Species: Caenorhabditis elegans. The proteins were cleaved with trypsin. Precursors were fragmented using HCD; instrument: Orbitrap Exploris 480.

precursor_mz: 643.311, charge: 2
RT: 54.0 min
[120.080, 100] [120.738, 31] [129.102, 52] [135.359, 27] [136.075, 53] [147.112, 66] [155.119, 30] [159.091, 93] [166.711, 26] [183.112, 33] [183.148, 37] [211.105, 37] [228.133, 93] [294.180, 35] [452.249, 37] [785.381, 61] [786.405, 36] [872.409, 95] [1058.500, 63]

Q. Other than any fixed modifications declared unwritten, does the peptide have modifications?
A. Nope.

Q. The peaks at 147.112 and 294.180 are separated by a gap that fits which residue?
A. A residue mass of 147.068, that of phenylalanine (F), matches the observed gap of 147.068.

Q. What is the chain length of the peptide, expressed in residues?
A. Number of residues: 11.

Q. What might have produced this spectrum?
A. LNWSAFDSAFK, secure

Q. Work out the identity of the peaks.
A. 120.080 imm(F), 129.102 y1-H2O+, 147.112 y1+, 159.091 imm(W), 211.105 b2-NH3+, 228.133 b2+, 294.180 y2+, 452.249 y4+, 785.381 y7+, 872.409 y8+, 1058.500 y9+